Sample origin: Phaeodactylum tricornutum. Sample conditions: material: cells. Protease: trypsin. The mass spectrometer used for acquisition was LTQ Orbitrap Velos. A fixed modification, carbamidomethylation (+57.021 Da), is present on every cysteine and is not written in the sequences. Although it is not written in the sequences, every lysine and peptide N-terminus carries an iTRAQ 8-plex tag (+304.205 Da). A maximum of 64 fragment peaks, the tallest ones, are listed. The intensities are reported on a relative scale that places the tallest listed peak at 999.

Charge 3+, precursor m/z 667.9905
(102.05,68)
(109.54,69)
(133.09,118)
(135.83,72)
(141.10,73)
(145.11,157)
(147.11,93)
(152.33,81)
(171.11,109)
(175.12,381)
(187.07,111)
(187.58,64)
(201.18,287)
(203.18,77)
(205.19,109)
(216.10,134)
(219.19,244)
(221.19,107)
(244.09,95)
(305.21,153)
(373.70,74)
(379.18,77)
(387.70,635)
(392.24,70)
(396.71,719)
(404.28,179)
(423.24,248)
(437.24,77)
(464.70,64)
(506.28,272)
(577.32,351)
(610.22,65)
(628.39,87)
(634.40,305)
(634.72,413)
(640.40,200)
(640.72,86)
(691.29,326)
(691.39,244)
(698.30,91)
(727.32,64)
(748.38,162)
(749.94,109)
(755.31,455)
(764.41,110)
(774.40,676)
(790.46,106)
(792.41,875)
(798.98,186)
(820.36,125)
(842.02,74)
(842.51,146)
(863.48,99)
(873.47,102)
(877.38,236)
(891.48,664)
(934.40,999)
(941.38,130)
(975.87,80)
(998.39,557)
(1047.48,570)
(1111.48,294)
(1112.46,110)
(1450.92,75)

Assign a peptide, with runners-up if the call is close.
1) SNANTVIGGEGGGFM(ox)DR [99%]

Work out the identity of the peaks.
- y1, 175.12
- y6, 698.30
- y7, 755.31
- y9, 941.38
- y10, 998.39
- y11, 1111.48
- b1, 392.24
- b2, 506.28
- b3, 577.32
- b5, 792.41
- b6, 891.48
- y9-CH4SO, 877.38
- y10-CH4SO, 934.40
- y11-CH4SO, 1047.48
- b5-H2O, 774.40
- b6-H2O, 873.47
- a5, 764.41
- a6, 863.48
- internal GGE, 244.09
- imm(E), 102.05
- cleaved tag, 305.21